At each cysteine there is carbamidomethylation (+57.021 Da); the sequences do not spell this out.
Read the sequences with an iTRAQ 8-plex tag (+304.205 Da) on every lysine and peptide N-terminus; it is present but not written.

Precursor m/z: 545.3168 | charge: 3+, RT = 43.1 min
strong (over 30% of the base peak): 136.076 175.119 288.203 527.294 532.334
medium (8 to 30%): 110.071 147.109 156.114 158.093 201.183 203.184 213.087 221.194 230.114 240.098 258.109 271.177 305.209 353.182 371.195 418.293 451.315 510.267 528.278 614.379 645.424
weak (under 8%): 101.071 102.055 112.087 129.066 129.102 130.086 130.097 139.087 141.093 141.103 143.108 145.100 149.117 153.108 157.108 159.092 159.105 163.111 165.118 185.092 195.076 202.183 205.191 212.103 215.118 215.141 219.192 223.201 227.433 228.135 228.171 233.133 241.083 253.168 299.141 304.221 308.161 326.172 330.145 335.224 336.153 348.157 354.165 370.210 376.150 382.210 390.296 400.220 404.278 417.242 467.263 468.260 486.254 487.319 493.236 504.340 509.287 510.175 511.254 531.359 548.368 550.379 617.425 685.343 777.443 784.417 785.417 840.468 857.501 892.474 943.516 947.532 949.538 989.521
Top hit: LNLPDYYK
Confidence in the match: 99%
Also possible: none
Mods: only the fixed ones
Calculated mass: 1632.9337 Da
Cleavages seen: 7 of 7
Order not fixed by the main ion series: none
Marked peaks:
  136.08 immonium Y
  326.17 internal LPD
  376.15 internal PDY
  390.30 a1
  418.29 b1
  451.32 y1
  486.25 y5-H2O 2+
  504.34 a2
  532.33 b2
  614.38 y2
  617.43 a3
  645.42 b3
  777.44 y3
  840.47 b5-NH3
  857.50 b5
  892.47 y4
  989.52 y5

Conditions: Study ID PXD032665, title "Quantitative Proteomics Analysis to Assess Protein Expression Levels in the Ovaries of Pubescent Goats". The sample analysed here came from Capra hircus. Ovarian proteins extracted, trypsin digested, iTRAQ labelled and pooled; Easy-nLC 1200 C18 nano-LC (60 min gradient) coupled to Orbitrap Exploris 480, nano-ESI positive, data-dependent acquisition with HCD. Recorded for this sample: strain: Anhui white goat; material: ovary; itraq mix: prepubertal and pubertal ovaries. Proteolysis was carried out with trypsin.